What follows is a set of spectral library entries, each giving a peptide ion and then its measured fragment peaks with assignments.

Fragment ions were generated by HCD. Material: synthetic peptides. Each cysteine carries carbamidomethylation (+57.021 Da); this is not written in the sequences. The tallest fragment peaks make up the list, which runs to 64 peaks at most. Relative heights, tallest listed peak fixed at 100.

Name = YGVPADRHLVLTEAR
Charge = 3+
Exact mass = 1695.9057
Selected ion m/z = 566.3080
m/z	Relative	Annotation
110.0713	2	imm. H
120.0807	3
129.1023	5
136.0757	14	imm. Y
147.1129	1
175.1189	4	y1
183.1493	2
193.0968	3	a2
199.1801	2
221.0918	19	b2
246.1556	10	y2
275.1409	2
289.1448	1
320.1609	2	b3
331.6907	3
345.6877	5
381.2247	2
395.2216	5
440.2236	2	internal-PADR
448.7206	1	b8++
451.7621	1
459.9246	13	y12+++
476.2462	4	y4
490.9391	1
491.2697	3
505.2642	2	b9++
509.2664	1
546.2874	1	b10-NH3++
547.2975	1
547.8248	8	y9++
557.7983	1
559.9517	1
577.2843	3	internal-PADRH
589.3294	10	y5
605.3401	3	y10++
607.3165	1
640.8567	7	y11++
662.3698	3
680.3779	3	y12-H2O++
680.8721	7	y12-NH3++
683.3444	2
688.3981	7	y6
689.3831	100	y12++
735.9006	4
738.9179	4	y13++
743.3629	1
767.4277	16	y14++
789.4379	2
801.4833	2	y7
896.4334	1	b8
922.5249	1
938.5444	3	y8
1132.6105	3
ID confidence: 0.99